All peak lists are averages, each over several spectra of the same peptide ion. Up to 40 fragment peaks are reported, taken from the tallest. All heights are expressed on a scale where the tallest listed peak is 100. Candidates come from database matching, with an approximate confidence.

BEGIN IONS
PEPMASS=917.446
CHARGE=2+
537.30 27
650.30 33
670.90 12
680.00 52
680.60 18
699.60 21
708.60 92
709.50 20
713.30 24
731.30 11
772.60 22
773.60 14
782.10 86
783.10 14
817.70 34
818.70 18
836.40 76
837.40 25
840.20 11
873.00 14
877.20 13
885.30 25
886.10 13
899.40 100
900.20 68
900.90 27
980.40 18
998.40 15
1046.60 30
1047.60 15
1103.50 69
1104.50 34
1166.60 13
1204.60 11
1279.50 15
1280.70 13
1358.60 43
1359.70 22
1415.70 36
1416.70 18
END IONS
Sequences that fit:
* EAAFGPGTGPIWLNEM[+15.9949]K | very high, 99%
Formula: C83H124N20O25S
Monoisotopic mass: 1832.8767 Da
Matched intensity: 68%
Bonds covered: 11 of 16
Stretches of unproven order: E1-A2, P6-G7, N14-K17
Interpreted peaks: y4 = 537.30 | y5 = 650.30 | y12++ = 680.00 | y13++ = 708.60 | b8-H2O = 713.30 | b8 = 731.30 | y14++ = 782.10 | y15++ = 817.70 | y6 = 836.40 | y6 13C = 837.40 | b10 = 885.30 | b11-H2O = 980.40 | b11 = 998.40 | y8 = 1046.60 | y8 13C = 1047.60 | y9 = 1103.50 | y9 13C = 1104.50 | b12-H2O = 1166.60 | y10 = 1204.60 | b13-H2O = 1279.50 | b13-H2O 13C = 1280.70 | y12 = 1358.60 | y12 13C = 1359.70 | y13 = 1415.70 | y13 13C = 1416.70

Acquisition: Sample source (organism): Rattus norvegicus. Fragmentation mode: CID. Expect fragment mass errors of up to 0.5 m/z.